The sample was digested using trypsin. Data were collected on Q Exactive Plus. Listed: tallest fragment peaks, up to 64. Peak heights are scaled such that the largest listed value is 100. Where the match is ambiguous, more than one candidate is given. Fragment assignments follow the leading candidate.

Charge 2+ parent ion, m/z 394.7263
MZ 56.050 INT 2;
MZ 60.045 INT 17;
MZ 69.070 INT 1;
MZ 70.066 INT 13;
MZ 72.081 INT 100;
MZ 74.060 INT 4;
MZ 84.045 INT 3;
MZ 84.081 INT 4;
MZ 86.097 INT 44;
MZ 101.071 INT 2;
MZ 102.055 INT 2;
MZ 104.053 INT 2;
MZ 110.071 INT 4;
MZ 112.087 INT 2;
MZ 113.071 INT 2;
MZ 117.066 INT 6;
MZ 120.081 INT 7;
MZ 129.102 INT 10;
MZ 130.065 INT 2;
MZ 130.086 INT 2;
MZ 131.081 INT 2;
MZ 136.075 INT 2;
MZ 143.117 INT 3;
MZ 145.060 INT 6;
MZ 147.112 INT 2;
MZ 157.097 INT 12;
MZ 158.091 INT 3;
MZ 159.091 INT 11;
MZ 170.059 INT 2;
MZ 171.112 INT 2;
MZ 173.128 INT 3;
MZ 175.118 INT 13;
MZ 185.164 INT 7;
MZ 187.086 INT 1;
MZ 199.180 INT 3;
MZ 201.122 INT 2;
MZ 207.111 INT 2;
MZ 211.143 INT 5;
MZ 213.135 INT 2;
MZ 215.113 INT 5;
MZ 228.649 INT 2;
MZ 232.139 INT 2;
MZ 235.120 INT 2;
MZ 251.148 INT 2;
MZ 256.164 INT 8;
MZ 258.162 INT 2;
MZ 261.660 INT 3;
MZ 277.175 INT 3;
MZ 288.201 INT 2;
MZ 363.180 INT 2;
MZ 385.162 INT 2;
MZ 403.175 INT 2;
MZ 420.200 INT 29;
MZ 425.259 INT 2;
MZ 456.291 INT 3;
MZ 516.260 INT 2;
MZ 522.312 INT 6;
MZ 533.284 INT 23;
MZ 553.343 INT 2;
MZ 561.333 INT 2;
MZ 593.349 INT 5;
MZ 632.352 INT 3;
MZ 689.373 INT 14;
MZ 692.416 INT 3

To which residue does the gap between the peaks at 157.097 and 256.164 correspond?
Observed 99.067, residue mass 99.068, matched to valine (V).

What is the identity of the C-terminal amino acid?
Arginine (R)

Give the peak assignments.
mz,ion
72.081,imm. V
86.097,imm. L/I
104.053,imm. M
112.087,imm. R-NH3
129.102,a2
143.117,int. IG-CO
157.097,b2
158.091,y1-NH3
171.112,int. IG
175.118,y1
215.113,y2-NH3
232.139,y2
256.164,b3
363.180,y3
403.175,y4-NH3
420.200,y4
516.260,y5-NH3
533.284,y5
632.352,y6
689.373,y7

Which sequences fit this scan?
VGVIGMGR
Chance of being right: 0.99
Probably mixed in: SGGTWVAPHLR (3+, m/z 394.21): b2 145.060, y2 288.201, y3 425.259, y4 522.312, y5 593.349, y6 692.416